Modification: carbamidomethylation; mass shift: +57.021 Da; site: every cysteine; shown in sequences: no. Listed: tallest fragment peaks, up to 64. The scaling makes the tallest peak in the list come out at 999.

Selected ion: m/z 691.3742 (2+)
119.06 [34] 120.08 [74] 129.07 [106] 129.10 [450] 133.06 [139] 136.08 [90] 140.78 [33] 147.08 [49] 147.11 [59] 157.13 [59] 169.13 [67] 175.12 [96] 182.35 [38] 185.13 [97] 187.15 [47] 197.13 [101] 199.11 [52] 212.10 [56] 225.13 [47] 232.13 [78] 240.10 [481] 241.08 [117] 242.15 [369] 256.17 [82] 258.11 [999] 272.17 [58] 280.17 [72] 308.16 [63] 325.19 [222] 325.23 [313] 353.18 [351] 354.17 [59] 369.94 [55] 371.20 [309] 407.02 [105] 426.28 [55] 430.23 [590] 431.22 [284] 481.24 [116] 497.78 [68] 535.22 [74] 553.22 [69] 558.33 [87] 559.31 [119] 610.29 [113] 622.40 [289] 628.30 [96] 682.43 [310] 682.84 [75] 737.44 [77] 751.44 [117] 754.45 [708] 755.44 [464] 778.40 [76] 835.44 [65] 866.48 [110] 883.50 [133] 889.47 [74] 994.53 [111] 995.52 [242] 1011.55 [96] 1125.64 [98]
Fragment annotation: 133.06 is y1 | 169.13 is int PV-CO | 197.13 is int PV | 199.11 is int PT | 232.13 is y2 | 240.10 is b2-H2O | 241.08 is b2-NH3 | 242.15 is int QI | 258.11 is b2 | 325.23 is int PVK | 353.18 is b3-H2O | 354.17 is b3-NH3 | 371.20 is b3 | 426.28 is int VKPT | 430.23 is y4 | 481.24 is b4-H2O | 558.33 is y5 | 610.29 is b5-H2O | 622.40 is int PVKPTV | 628.30 is b5 | 754.45 is y7 | 883.50 is y8 | 994.53 is y9-NH3 | 1011.55 is y9
Putative peptide: EQIQEPVKPTVN [near certain]
Modifications: none; Formula: C60H100N16O21; Monoisotopic mass: 1380.7249 Da; Source protein: Zinc finger B-box domain-containing protein 1 (ZBBX, A8MT70); Taxon: Homo sapiens; Measured neutral mass: 1380.734 Da; Stretches of unproven order: E1-Q2, P6-V7, P9-T10

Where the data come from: The sample originates from Homo sapiens. For these spectra the fragmentation method was HCD.